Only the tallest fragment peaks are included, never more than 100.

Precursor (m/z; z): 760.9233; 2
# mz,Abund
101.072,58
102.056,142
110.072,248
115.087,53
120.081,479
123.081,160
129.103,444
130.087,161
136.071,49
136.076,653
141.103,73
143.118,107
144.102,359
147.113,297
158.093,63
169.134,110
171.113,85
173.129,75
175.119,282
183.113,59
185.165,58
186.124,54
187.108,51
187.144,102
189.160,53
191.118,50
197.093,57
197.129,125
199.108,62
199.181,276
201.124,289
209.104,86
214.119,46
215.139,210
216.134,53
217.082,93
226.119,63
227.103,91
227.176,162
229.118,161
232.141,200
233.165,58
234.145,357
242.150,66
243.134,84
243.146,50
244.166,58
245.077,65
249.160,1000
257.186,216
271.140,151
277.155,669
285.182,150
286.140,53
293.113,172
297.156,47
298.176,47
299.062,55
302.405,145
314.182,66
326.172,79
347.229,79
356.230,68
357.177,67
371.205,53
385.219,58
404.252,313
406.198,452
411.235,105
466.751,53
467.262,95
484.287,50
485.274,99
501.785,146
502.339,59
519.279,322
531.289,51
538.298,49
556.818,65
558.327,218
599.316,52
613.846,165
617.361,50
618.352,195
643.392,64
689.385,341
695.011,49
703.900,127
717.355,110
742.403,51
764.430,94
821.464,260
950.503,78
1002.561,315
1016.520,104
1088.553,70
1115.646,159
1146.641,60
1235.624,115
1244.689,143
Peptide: LYELK[GG]AAVDGLSK [confident]
PTMs: a diglycine remnant of ubiquitin on K5
Chemical formula: C68H113N17O22
Calculated monoisotopic mass: 1519.8246 Da
Mass error: +4.9 ppm
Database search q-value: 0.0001
Protein match: Aminoacyl tRNA synthase complex-interacting multifunctional protein 2 (AIMP2, Q13155)
Location: 66-78
Neutral mass: 1519.832 Da
Residues the ladder does not order: L1-Y2, K5-A6
Fragment ions: 102.056 = E immonium, 129.103 = y1-H2O+, 130.087 = y1-NH3+, 136.076 = Y immonium, 143.118 = internal-AV-CO, 147.113 = y1+, 171.113 = internal-AV, 173.129 = internal-LS-CO, 183.113 = internal-LS-H2O, 201.124 = internal-LS, 215.139 = internal-EL-CO, 216.134 = y2-H2O+, 234.145 = y2+, 242.150 = internal-AAV, 243.134 = internal-EL, 249.160 = a2+, 277.155 = b2+, 286.140 = internal-AVD, 293.113 = internal-YE, 314.182 = internal-K[GG]A, 347.229 = y3+, 356.230 = internal-LK[GG], 357.177 = internal-AAVD, 385.219 = internal-K[GG]AA, 404.252 = y4+, 406.198 = b3+, 467.262 = internal-ELK[GG]-H2O, 484.287 = internal-K[GG]AAV, 485.274 = internal-ELK[GG], 501.785 = b8++, 519.279 = b4+, 558.327 = y10++, 613.846 = y11-H2O++, 618.352 = y6+, 689.385 = y7+, 1002.561 = b8+, 1115.646 = y10+, 1244.689 = y11+

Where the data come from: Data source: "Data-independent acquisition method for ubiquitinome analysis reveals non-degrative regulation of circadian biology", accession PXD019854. Sample: Homo sapiens. Conditions of this sample: strain: U2OS; material: cells; treatment: MG132 (proteasome inhibitor); dose: 10 µM; time: 4 h; medium: DMEM with 10% fetal bovine serum; extract: diGly (K-ε-GG) antibody enrichment; fraction: pool P1. The proteins had been digested by trypsin. The instrument in this experiment was Q Exactive; ions were fragmented by HCD.